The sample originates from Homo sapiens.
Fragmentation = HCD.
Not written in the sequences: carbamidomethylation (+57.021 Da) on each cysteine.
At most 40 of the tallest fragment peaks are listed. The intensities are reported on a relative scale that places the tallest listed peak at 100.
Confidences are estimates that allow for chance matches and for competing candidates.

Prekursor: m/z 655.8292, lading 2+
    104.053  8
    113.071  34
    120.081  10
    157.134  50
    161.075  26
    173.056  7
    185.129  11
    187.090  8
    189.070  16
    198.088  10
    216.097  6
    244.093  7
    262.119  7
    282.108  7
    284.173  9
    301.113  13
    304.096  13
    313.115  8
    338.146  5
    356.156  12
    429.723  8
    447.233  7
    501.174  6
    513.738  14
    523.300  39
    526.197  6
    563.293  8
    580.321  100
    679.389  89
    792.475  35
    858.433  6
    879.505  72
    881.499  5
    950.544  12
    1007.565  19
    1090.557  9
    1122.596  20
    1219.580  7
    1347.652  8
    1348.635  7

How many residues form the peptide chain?
14 amino acid residues.

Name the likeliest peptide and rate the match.
GMDGASIVGPPGPR
Match confidence: 99%

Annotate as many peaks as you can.
523.30 y(5) | 580.32 y(6) | 679.39 y(7) | 792.48 y(8) | 879.51 y(9) | 950.54 y(10) | 1007.57 y(11) | 1122.60 y(12) | 189.07 b(2) | 304.10 b(3) | 563.29 y(6)-NH3 | 501.17 b(6)-H2O | 161.08 a(2) | 173.06 int DG | 198.09 int GAS-H2O | 216.10 int GAS | 244.09 int DGA | 104.05 imm(M)

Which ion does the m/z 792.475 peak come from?
At m/z 792.475: y(8), corresponding to the last 8 residues (IVGPPGPR), charge 1+.